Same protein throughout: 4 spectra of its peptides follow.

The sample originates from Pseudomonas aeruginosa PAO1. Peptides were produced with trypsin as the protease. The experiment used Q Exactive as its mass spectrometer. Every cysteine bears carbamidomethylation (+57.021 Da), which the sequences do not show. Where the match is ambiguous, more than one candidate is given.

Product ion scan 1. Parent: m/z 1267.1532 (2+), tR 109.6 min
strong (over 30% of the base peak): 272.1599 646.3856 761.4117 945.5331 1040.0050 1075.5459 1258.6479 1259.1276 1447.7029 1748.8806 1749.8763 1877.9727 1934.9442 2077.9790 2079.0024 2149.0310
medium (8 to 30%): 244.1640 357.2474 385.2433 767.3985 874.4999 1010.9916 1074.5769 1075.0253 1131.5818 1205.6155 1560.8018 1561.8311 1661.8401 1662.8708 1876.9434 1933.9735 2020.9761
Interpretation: TGLIAGSGGASTLNQMEAIDTLREK, probability 99%
Marked peaks: 244.1640 is a3 | 272.1599 is b3 | 357.2474 is a4 | 385.2433 is b4 | 646.3856 is y5 | 761.4117 is y6 | 767.3985 is b10-H2O | 874.4999 is y7 | 945.5331 is y8 | 1010.9916 is y19++ | 1074.5769 is y9 | 1075.0253 is y21++ | 1131.5818 is y22++ | 1205.6155 is y10 | 1258.6479 is precursor-NH3++ | 1447.7029 is y12 | 1560.8018 is y13 | 1661.8401 is y14 | 1748.8806 is y15 | 1749.8763 is y15 M+1 | 1876.9434 is y17 | 1933.9735 is y18 | 2020.9761 is y19 | 2077.9790 is y20 | 2149.0310 is y21

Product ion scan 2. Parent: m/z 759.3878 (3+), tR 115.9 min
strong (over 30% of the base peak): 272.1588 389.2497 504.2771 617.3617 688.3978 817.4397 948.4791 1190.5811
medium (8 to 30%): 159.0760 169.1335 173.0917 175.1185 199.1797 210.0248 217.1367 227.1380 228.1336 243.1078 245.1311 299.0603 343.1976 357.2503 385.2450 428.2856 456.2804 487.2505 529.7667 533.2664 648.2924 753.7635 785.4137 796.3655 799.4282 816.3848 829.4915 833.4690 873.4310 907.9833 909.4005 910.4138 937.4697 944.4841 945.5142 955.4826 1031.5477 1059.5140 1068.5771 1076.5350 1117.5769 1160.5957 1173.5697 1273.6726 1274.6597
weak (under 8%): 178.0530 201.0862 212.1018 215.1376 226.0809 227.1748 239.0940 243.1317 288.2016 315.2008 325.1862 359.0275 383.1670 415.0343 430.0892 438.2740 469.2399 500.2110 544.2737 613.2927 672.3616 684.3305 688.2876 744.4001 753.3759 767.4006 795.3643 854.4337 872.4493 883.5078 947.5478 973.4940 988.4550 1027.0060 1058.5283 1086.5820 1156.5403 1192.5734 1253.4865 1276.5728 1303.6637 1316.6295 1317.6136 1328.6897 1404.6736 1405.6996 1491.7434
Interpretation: TGLIAGSGGASTLNQMEAIDTLR, probability 99%
Marked peaks: 159.0760 is b2 | 173.0917 is internal EA-CO | 175.1185 is y1 | 199.1797 is internal LI-CO | 201.0862 is internal EA | 215.1376 is internal TL | 227.1748 is internal LI | 228.1336 is internal LN | 243.1078 is internal NQ | 272.1588 is b3 | 288.2016 is y2 | 357.2503 is a4 | 385.2450 is b4 | 389.2497 is y3 | 428.2856 is a5 | 438.2740 is b5-H2O | 456.2804 is b5 | 487.2505 is y4-NH3 | 504.2771 is y4 | 529.7667 is y9-H2O++ | 617.3617 is y5 | 688.3978 is y6 | 767.4006 is b10-H2O | 785.4137 is b10 | 799.4282 is y7-H2O | 817.4397 is y7 | 854.4337 is b11-H2O | 872.4493 is b11 | 873.4310 is y17-H2O++ | 948.4791 is y8 | 955.4826 is b12-H2O | 973.4940 is b12 | 1058.5283 is y9-H2O | 1059.5140 is y9-NH3 | 1076.5350 is y9 | 1086.5820 is b13 | 1190.5811 is y10 | 1303.6637 is y11 | 1328.6897 is b15 | 1491.7434 is y13

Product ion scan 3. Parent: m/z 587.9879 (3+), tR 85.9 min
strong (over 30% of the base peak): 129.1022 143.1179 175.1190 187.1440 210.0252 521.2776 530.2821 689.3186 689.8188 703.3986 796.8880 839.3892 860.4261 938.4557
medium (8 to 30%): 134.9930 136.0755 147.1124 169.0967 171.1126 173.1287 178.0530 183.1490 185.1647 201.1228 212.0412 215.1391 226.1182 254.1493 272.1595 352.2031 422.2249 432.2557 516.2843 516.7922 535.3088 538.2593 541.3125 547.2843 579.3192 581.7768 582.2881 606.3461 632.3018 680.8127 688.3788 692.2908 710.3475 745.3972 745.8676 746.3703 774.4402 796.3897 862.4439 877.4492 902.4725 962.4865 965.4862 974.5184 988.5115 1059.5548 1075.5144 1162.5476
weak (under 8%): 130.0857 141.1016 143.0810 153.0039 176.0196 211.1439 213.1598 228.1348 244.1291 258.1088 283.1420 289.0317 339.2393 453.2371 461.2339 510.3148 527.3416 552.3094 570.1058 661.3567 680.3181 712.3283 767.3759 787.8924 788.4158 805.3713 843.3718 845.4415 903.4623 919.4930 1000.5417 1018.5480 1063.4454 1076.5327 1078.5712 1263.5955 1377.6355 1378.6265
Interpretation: GVREVFGDKAPAISSTK, probability 99%
Marked peaks: 129.1022 is a2 | 130.0857 is y1-NH3 | 147.1124 is y1 | 254.1493 is internal AIS-H2O | 272.1595 is internal AIS | 352.2031 is y7++ | 422.2249 is y4 | 521.2776 is b10-H2O++ | 530.2821 is b10++ | 535.3088 is y5 | 541.3125 is b5 | 606.3461 is y6 | 688.3788 is b6 | 703.3986 is y7 | 745.3972 is b7 | 774.4402 is y8 | 860.4261 is b8 | 1059.5548 is b10

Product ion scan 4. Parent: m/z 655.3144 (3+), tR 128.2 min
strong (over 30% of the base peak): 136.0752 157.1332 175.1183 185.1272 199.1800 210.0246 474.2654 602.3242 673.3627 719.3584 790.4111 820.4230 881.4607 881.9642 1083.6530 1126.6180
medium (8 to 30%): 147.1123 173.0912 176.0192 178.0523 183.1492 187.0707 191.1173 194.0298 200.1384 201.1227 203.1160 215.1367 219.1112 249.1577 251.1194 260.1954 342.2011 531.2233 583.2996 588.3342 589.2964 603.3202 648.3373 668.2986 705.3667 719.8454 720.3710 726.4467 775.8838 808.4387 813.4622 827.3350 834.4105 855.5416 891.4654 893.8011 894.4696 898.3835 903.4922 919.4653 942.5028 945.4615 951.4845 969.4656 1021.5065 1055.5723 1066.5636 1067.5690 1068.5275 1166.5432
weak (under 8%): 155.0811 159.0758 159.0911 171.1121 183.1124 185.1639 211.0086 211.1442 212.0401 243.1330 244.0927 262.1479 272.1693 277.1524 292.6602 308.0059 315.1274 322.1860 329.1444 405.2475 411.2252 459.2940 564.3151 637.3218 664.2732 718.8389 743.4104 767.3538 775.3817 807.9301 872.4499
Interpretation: FMGDAAAYAYLAMEQAIK, probability 99%
Marked peaks: 136.0752 is imm. Y | 147.1123 is y1 | 244.0927 is internal GDA | 251.1194 is a2 | 260.1954 is y2 | 315.1274 is internal GDAA | 329.1444 is internal EQA | 459.2940 is y4 | 588.3342 is y5 | 664.2732 is b7 | 790.4111 is y7 | 827.3350 is b8 | 834.4105 is y16-H2O++ | 898.3835 is b9 | 903.4922 is y8 | 1066.5636 is y9 | 1067.5690 is y9 M+1

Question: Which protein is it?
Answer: 3-oxoacyl-[acyl-carrier-protein] synthase 1 (fabB, Q02K94).

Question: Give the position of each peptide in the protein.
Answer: FMGDAAAYAYLAMEQAIK (67-84), TGLIAGSGGASTLNQMEAIDTLR (98-120), TGLIAGSGGASTLNQMEAIDTLREK (98-122), GVREVFGDKAPAISSTK (310-326).

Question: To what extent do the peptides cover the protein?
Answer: 60 of 405 residues covered (15%).